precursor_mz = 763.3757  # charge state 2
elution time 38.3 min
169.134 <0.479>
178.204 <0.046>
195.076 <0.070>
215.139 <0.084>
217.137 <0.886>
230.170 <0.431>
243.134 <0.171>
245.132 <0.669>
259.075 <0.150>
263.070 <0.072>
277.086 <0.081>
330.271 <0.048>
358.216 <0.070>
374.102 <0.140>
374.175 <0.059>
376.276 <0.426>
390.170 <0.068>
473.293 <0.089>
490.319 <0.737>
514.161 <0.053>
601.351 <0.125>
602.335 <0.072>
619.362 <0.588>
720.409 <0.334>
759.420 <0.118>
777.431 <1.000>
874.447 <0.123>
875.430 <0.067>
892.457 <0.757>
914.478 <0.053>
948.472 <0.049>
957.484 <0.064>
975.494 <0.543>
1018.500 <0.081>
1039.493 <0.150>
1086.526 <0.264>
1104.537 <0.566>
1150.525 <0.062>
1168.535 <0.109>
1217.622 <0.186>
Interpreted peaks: {"777.431": "y5", "217.137": "a2", "892.457": "y6", "490.319": "y2", "245.132": "b2", "619.362": "y3", "1104.537": "y8-CH4SO", "975.494": "y7-CH4SO", "230.170": "whole tag", "376.276": "y1", "720.409": "y4", "1217.622": "y9-CH4SO", "243.134": "int. IE", "1039.493": "y7", "259.075": "int. EM(+15.99)-H2O", "601.351": "y3-H2O", "874.447": "y6-H2O", "759.420": "y5-H2O", "1168.535": "y8", "473.293": "y2-NH3", "215.139": "int. IE-CO", "277.086": "int. EM(+15.99)", "602.335": "y3-NH3", "263.070": "int. M(+15.99)D", "358.216": "b3", "390.170": "int. IEM(+15.99)", "875.430": "y6-NH3", "1150.525": "y8-H2O", "374.175": "int. MIE"}
Interpretation: LMIEM(+15.99)DGTENK(+229.16) (prob. 99%)
Error: +0.1 ppm
Cleavages seen: 9 of 10
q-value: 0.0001
Order taken from the database: L1-M2

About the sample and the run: The sample was sourced from Mus musculus. Experimental condition: run type: fraction series; material: liver; genotype: Hlcs floxed; time: 24 h fasted; tmt mix: eGFP-injected control and iCre-injected Hlcs liver knockout; fraction: 8. Proteolysis was carried out with trypsin. For these measurements the instrument was Orbitrap Fusion Lumos and fragmentation was done by HCD.